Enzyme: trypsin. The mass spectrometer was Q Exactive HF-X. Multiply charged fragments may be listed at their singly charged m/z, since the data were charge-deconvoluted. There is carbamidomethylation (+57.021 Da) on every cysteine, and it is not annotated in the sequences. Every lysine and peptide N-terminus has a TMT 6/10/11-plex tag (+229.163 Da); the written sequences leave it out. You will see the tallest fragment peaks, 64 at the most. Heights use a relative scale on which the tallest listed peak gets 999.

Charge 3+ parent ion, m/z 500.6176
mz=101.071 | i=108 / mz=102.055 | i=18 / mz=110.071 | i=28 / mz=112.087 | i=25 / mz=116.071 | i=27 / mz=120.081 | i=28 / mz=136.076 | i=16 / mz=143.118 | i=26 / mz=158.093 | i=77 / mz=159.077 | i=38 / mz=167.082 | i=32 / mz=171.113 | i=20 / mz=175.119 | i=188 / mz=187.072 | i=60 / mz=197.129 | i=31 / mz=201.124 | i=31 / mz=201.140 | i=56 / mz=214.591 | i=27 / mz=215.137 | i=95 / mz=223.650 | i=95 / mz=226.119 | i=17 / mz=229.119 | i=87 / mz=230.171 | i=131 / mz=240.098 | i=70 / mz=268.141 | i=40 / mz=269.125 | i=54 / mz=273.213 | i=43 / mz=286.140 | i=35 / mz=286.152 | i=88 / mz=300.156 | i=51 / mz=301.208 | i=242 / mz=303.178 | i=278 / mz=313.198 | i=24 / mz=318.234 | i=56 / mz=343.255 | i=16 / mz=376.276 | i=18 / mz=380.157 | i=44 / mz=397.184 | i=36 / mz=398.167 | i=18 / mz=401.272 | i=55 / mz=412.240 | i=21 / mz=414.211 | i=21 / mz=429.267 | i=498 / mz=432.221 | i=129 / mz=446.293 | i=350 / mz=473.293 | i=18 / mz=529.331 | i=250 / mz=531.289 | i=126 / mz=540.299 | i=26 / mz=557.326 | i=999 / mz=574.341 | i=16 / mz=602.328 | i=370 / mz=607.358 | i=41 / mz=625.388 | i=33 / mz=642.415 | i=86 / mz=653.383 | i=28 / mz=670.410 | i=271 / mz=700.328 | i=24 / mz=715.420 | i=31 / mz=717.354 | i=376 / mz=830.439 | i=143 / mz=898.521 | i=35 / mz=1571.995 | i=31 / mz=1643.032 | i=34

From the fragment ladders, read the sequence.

The precursor sits at m/z 500.6176 with charge 3+, so the neutral mass is 1498.831 Da.

Here is the y series, read from the C-terminus and starting from water plus a proton (19.018):
y1 175.119: +156.101 = R
y2 303.178: +128.059 = Q
y3 432.221: +129.043 = E
y4 531.289: +99.068 = V
y5 602.328: +71.039 = A
y6 717.354: +115.026 = D
y7 830.439: +113.085 = L/I
From the final y ion to the whole peptide (MH+): 669.40 = a gap, left open

Start at 1.007 (a proton) and follow the b series from the N-terminus:
b1 301.208: +300.201 = A with the terminal +229.16
b2 429.267: +128.059 = Q
b3 557.326: +128.059 = Q
b4 670.410: +113.084 = L/I
b6 898.521: +228.111 = a gap, perhaps D + L/I, or E + V, or M + P

The sequence assigned to this spectrum is AQQLLDAVEQR, and its computed mass is 1498.831 Da. The masses do not tell L from I, so that choice is not read from the ladders.

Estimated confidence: almost certain
Matched peaks: immonium Q = 101.071, immonium E = 102.055, immonium R-NH3 = 112.087, AV-CO internal = 143.118, y(1)-NH3 = 158.093, DA-CO internal = 159.077, AV internal = 171.113, y(1) = 175.119, DA internal = 187.072, LD-CO internal = 201.124, LD internal = 229.119, whole tag = 230.171, a(1) = 273.213, DAV internal = 286.140, y(2)-NH3 = 286.152, LDA internal = 300.156, b(1) = 301.208, y(2) = 303.178, a(2) = 401.272, b(2)-NH3 = 412.240, y(3)-H2O = 414.211, b(2) = 429.267, y(3) = 432.221, a(3) = 529.331, y(4) = 531.289, b(3)-NH3 = 540.299, b(3) = 557.326, y(5) = 602.328, a(4) = 642.415, b(4)-NH3 = 653.383, b(4) = 670.410, y(6)-NH3 = 700.328, y(6) = 717.354, y(7) = 830.439, b(6) = 898.521